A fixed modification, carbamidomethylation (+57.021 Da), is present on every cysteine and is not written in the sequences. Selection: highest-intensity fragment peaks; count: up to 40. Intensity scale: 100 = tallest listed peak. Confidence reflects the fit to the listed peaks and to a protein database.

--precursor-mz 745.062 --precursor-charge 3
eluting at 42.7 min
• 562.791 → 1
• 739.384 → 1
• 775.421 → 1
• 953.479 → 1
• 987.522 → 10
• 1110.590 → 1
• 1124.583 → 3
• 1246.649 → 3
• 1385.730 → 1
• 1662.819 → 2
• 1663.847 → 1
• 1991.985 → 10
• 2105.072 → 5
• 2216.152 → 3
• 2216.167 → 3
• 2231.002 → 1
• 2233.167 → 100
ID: KISELYDFIHPNASATATVR
How sure: 0.90
Alternative assignments: none
PTMs: none
Chemical formula: C100H157N27O31
Share of listed intensity explained: 91%
Cleavages seen: 5 of 19
Measured neutral mass: 2232.164 Da
Order taken from the database: S3-L5, Y6-I9, P11-R20
Ion assignments:
• 562.791 → 1 = y11 2+
• 739.384 → 1 = prec-NH3 3+
• 775.421 → 1 = ?
• 953.479 → 1 = ?
• 987.522 → 10 = y10
• 1110.590 → 1 = ?
• 1124.583 → 3 = y11
• 1246.649 → 3 = b10
• 1385.730 → 1 = ?
• 1662.819 → 2 = y15
• 1663.847 → 1 = ?
• 1991.985 → 10 = y18
• 2105.072 → 5 = y19
• 2216.152 → 3 = ?
• 2216.167 → 3 = ?
• 2231.002 → 1 = ?
• 2233.167 → 100 = prec

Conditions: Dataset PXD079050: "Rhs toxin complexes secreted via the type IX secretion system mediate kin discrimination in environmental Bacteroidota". Sampled organism(s): Chryseobacterium nematophagum. The sample: material: culture supernatant (secreted proteins); genotype: wild type; time: overnight culture; extract: TCA precipitation. Cleavage enzyme: trypsin. Instrument = timsTOF HT.